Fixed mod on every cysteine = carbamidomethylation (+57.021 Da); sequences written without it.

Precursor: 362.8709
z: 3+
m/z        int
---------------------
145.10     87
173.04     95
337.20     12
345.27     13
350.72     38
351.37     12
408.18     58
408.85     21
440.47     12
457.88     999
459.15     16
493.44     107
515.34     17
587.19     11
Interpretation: TAVDLFHQR
Confidence: firm
Mods: none | Elemental formula: C48H75N15O14 | Precursor mass error: +26.7 ppm | Matched intensity: 93% | Backbone bonds with an ion: 5 of 8 | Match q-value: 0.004 | Measured neutral mass: 1085.591 Da | Order not shown by the fragments: F6-R9
What each peak is:
* 587.19 = y4+
* 350.72 = y5++
* 408.18 = y6++
* 457.88 = y7++
* 493.44 = y8++
* 173.04 = b2+
* 145.10 = a2+

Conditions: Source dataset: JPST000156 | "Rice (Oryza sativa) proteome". Sample source (organism): Oryza sativa. Digest: trypsin. Instrument | LTQ Orbitrap. Fragment tolerance: 0.5 m/z.